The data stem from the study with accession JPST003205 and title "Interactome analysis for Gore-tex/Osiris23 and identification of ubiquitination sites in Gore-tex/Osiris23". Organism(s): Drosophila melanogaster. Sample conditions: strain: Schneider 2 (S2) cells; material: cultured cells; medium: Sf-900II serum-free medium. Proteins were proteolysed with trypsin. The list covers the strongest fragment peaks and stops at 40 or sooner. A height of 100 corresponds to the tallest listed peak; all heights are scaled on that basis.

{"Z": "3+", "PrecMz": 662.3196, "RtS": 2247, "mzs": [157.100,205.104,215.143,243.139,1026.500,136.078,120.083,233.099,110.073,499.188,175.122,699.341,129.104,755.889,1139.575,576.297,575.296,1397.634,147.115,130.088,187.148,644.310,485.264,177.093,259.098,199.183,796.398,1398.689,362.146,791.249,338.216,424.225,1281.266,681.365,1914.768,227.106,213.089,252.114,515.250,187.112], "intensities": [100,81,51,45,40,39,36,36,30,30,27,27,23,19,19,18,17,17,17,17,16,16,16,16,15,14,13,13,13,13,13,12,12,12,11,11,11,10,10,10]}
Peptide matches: {"TMELIEELTEDKENYK": "90%"}
Modified residues: none | Error: +1.1 ppm | Share of listed intensity explained: 41% | Bonds covered: 9 of 15 | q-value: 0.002 | Species: Drosophila melanogaster | Residues whose order the peaks leave open: T1-M2, I5-E7, T9-E10, K12-E13, N14-Y15
Peak assignments: [(147.12, "y1"), (424.23, "y3"), (681.37, "y5"), (796.40, "y6"), (1026.50, "y8"), (1139.58, "y9"), (755.89, "y12++"), (233.10, "b2"), (362.15, "b3"), (129.10, "y1-H2O"), (130.09, "y1-NH3"), (699.34, "b6-H2O"), (205.10, "a2"), (485.26, "int. ELIE"), (136.08, "imm. Y")]